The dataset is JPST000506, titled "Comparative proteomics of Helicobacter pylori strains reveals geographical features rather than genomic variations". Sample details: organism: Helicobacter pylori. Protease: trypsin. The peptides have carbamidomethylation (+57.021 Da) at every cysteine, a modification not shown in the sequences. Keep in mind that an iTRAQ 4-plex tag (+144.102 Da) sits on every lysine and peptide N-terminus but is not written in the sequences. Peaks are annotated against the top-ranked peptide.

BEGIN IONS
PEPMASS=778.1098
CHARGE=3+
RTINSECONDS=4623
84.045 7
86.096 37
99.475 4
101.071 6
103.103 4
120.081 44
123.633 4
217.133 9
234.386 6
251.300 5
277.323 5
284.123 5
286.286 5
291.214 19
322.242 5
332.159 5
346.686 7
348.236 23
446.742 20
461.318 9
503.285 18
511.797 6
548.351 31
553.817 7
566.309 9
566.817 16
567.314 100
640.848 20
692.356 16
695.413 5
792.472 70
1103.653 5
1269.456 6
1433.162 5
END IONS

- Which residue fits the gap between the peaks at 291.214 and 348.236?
  The residue matching the gap of 57.022 is glycine (G), residue mass 57.021.

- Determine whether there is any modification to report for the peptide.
  No reportable modification.

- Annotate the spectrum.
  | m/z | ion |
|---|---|
| 84.045 | Q-NH3 immonium |
| 86.096 | L/I immonium |
| 101.071 | Q immonium |
| 120.081 | F immonium |
| 291.214 | y1 |
| 332.159 | int. PFS |
| 346.686 | b3²⁺ |
| 348.236 | y2 |
| 446.742 | b5²⁺ |
| 461.318 | y3 |
| 503.285 | b6²⁺ |
| 548.351 | y4 |
| 567.314 | b7²⁺ |
| 640.848 | b8²⁺ |
| 692.356 | b3 |
| 695.413 | y5 |
| 792.472 | y6 |

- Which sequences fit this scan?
  KCDISLQFFLPFSLGK
Confidence: near certain

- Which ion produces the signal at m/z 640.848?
  At m/z 640.848: b8²⁺, corresponding to the first 8 residues (KCDISLQF), charge 2+.